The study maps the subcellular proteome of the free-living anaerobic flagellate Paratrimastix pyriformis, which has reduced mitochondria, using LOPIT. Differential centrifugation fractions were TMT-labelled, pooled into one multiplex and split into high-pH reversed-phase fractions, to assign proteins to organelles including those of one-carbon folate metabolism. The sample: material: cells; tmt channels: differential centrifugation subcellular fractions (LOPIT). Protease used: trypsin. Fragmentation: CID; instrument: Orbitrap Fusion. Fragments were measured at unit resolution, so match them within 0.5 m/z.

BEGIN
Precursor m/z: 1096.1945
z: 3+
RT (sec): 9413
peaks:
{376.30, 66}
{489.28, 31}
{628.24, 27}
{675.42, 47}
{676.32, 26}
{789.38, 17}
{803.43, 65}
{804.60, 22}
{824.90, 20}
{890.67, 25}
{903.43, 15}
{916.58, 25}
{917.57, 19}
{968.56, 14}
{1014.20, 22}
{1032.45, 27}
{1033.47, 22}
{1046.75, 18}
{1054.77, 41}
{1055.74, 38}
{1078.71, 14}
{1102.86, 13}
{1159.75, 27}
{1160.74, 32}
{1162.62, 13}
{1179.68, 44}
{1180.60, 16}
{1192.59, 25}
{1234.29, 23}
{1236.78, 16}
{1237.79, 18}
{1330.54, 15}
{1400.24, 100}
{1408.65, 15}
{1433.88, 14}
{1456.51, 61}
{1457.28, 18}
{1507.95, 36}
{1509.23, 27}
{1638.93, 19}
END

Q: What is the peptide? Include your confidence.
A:
#1 (+229.16)-DIGIC(+57.02)DEFGDGVMDGSTEGGEIQWLK(+229.16) 99%

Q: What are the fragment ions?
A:
| m/z | ion |
|---|---|
| 376.30 | y1 |
| 489.28 | y2 |
| 628.24 | b4 |
| 675.42 | y3 |
| 676.32 | y3+i |
| 803.43 | y4 |
| 804.60 | y4+i |
| 824.90 | y13^2 |
| 890.67 | y14^2 |
| 903.43 | b6 |
| 916.58 | y5 |
| 968.56 | y16^2 |
| 1032.45 | b7 |
| 1033.47 | b7+i |
| 1054.77 | y18^2 |
| 1102.86 | y7 |
| 1159.75 | y8 |
| 1179.68 | b8 |
| 1180.60 | b8+i |
| 1192.59 | y20^2 |
| 1236.78 | b9 |
| 1330.54 | y22^2 |
| 1408.65 | b11 |
| 1456.51 | b25^2 |
| 1507.95 | b12 |
| 1638.93 | b13 |